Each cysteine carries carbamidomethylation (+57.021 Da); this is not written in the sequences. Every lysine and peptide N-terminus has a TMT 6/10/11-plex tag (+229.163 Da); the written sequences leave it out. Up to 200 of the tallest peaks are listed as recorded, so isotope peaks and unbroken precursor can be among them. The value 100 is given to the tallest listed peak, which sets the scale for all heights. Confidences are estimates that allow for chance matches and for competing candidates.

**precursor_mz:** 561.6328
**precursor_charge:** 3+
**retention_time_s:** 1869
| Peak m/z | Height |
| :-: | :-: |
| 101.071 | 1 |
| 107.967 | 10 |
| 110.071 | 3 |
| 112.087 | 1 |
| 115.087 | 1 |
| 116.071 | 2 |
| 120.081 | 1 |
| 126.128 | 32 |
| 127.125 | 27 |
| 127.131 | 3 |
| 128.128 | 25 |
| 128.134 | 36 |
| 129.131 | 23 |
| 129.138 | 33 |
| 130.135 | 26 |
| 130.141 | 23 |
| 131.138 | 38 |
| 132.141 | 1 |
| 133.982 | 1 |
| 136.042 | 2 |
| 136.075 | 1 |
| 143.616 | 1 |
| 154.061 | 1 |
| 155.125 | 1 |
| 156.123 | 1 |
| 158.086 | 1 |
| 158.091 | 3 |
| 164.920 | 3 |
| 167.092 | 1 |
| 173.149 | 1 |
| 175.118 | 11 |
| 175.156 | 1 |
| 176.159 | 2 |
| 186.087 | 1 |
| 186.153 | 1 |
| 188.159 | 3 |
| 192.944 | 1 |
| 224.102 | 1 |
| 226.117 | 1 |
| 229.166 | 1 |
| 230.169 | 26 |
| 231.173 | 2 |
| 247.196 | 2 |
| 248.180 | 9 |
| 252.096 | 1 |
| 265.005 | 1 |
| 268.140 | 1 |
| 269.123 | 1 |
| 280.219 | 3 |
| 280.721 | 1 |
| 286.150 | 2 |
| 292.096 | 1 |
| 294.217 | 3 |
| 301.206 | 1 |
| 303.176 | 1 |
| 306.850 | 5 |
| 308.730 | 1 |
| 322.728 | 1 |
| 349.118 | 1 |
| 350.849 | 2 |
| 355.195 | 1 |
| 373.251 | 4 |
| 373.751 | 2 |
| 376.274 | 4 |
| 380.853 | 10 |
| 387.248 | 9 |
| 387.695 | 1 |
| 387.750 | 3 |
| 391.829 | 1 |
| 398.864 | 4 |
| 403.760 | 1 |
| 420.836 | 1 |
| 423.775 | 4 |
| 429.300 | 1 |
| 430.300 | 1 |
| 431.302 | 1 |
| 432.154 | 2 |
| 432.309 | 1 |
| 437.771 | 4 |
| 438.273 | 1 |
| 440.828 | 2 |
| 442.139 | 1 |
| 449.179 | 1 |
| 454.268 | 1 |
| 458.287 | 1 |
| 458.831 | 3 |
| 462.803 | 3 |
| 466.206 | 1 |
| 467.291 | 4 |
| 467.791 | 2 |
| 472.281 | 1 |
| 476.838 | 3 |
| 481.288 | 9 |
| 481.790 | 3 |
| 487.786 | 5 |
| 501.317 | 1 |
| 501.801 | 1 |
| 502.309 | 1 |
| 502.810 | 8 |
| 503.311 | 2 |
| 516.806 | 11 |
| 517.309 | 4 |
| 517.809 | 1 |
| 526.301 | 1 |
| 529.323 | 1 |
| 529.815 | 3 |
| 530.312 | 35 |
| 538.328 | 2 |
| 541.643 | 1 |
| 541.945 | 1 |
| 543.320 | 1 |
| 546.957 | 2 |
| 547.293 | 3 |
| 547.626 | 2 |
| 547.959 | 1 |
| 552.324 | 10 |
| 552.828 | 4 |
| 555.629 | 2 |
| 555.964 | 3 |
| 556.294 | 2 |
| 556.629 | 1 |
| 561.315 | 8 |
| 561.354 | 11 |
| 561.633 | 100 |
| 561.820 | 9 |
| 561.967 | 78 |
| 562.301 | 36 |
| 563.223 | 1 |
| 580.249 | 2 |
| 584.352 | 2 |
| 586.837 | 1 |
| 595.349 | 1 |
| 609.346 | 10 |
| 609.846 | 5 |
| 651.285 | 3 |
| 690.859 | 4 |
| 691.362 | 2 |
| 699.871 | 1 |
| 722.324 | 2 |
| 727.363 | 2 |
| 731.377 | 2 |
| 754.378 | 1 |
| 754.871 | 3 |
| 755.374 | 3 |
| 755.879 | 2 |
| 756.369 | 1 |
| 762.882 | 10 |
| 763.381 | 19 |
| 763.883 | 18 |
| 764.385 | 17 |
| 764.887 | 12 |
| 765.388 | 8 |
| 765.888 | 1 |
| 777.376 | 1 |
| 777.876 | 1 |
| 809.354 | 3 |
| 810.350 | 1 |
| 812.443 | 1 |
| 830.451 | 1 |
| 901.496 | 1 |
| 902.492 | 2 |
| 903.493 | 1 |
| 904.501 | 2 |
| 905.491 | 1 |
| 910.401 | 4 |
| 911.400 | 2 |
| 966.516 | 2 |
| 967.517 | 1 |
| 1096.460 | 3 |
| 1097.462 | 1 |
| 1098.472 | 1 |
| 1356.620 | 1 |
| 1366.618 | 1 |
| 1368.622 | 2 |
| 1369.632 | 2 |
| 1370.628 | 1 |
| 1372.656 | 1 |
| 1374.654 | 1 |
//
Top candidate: KGETSAANM(diox)QR (0.90)
Modified residues: dioxidation on M9
Monoisotopic mass: 1681.8823 Da
Precursor error: -3.4 ppm
Backbone bonds with an ion: 10 of 10
Protein match: DNA ligase (Lig1, Q3U4X8)
Protein positions: 9-19
Observed mass: 1681.877 Da
Order not shown by the fragments: none
Fragment assignments: 561.633 p^3+, 561.967 p^3+ M+1, 131.138 reporter ion, 562.301 p^3+ M+2, 128.134 reporter ion, 129.138 reporter ion, 126.128 reporter ion, 127.125 reporter ion, 130.135 reporter ion, 230.169 cleaved tag, 128.128 reporter ion, 129.131 reporter ion, 130.141 reporter ion, 516.806 b6^2+, 175.118 y1, 609.346 b8^2+, 552.324 b7^2+, 387.248 b3^2+, 481.288 b5^2+, 609.846 b8^2+ M+1, 517.309 b6^2+ M+1, 552.828 b7^2+ M+1, 690.859 b9^2+, 910.401 y8, 437.771 b4^2+, 651.285 y5, 158.091 y1-NH3, 555.964 p-H2O^3+ M+1, 809.354 y7, 1096.460 y10, 294.217 b1^2+, 127.131 reporter ion, 387.750 b3^2+ M+1, 481.790 b5^2+ M+1, 691.362 b9^2+ M+1, 286.150 y2-NH3, 556.294 p-H2O^3+ M+2, 911.400 y8 M+1, 231.173 cleaved tag M+1, 580.249 y4, 555.629 p-H2O^3+, 722.324 y6, 1097.462 y10 M+1, 101.071 Imm-Q, 112.087 Imm-R-NH3, 472.281 b5-H2O^2+, 438.273 b4^2+ M+1, 303.176 y2, 466.206 y3, 449.179 y3-NH3, 556.629 p-H2O^3+ M+3, 349.118 ANM(diox) internal, 517.809 b6^2+ M+2, 810.350 y7 M+1, 1098.472 y10 M+2, 543.320 b7-H2O^2+, 132.141 reporter ion M+1, 322.728 b2^2+

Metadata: Organism: Mus musculus. Recorded for this sample: material: CD4+ T cell blasts; extract: streptavidin affinity purification; mixed: p110δ-AviTag vs control pull-down, unstimulated vs TCR-stimulated. Digestion enzyme: trypsin. Instrument: Q Exactive Plus (fragmentation by HCD).